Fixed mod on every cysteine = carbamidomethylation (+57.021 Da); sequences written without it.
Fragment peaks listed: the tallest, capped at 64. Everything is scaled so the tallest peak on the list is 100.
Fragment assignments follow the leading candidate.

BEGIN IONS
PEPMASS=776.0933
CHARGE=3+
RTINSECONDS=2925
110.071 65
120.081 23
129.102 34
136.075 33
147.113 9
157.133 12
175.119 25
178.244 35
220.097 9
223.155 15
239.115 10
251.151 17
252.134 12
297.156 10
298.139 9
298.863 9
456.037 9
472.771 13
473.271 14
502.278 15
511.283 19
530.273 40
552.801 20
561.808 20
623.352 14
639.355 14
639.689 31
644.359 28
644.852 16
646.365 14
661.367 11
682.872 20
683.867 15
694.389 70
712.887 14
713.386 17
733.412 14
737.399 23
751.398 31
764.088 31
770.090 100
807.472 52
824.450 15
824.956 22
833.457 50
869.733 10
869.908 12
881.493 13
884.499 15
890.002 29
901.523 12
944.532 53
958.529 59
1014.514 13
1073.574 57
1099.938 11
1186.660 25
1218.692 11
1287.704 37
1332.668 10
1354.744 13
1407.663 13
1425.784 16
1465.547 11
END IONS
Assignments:
y1 175.119
y5 623.352
y6 694.389
y7 807.472
y8 944.532
y8^2 472.771
y9 1073.574
y10 1186.660
y11 1287.704
y11^2 644.359
y12^2 712.887
y15^2 833.457
y16^2 890.002
y17^2 958.529
b3 298.139
b6 661.367
y15-H2O^2 824.450
y16-NH3^2 881.493
b5-H2O 530.273
b9-H2O 884.499
b10-H2O^2 511.283
b11-H2O^2 561.808
b13-H2O^2 682.872
b14-H2O^2 751.398
precursor-H2O^3 770.090
int LH-CO 223.155
int HT 239.115
int LH 251.151
Imm-H 110.071
Imm-Y 136.075
y8^2 iso1 473.271
y12^2 iso1 713.386
y15-H2O^2 iso1 824.956
Candidates:
#1 EPALHIGALHTIEHLAATYLR: 0.99
Elemental formula: C106H168N30O29
Theoretical neutral mass: 2325.2593 Da
Explained intensity: 68%
Backbone bonds with an ion: 13 of 20
Neutral mass: 2325.258 Da
Order taken from the database: E1-A3, G7-L9, A17-L20

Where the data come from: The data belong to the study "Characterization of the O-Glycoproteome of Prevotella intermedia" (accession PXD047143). Sample origin: Prevotella intermedia ATCC 25611 = DSM 20706. Experimental condition: strain: ATCC 25611. Cleaved with trypsin. What were the spectra measured on? Orbitrap Fusion Lumos.